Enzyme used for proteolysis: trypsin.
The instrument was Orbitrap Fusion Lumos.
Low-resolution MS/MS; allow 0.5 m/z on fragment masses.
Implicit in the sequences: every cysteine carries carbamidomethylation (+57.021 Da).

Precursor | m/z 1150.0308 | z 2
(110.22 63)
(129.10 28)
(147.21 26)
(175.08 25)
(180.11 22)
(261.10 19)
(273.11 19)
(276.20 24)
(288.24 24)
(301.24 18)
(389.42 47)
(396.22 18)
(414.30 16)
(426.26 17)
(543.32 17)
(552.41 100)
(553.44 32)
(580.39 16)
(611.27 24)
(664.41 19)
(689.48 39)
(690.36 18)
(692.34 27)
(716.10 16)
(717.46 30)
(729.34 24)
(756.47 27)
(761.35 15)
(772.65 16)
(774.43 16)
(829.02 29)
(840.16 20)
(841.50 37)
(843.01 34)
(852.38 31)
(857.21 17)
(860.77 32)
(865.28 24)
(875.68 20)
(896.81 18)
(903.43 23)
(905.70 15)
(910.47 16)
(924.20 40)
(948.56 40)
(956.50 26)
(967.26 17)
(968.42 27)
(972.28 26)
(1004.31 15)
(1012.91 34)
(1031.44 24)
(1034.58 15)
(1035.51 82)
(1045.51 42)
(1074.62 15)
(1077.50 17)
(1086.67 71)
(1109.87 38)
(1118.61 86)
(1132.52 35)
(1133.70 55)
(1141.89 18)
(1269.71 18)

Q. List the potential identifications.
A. {"IM(ox)NDEHFQHGGTNIHYLEK": "high"}

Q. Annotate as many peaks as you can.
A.
  147.21 y1 +K
  276.20 y2 +E
  389.42 y3 +L
  552.41 y4 +Y
  689.48 y5 +H
  1074.62 y9
  772.65 y13²⁺
  905.70 y15²⁺ +EH
  261.10 b2 +IM(ox)
  756.47 b6
  903.43 b7 +F
  1031.44 b8 +Q
  1012.91 b17²⁺
  129.10 y1-H2O
  110.22 imm. H
  553.44 y4 M+1
  690.36 y5 M+1

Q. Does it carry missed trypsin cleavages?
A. It has none.

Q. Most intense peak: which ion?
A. Peak m/z 552.41 -> y4: the last 4 residues (YLEK), charge 1+.

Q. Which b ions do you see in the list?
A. b2, b6, b7, b8 and b17.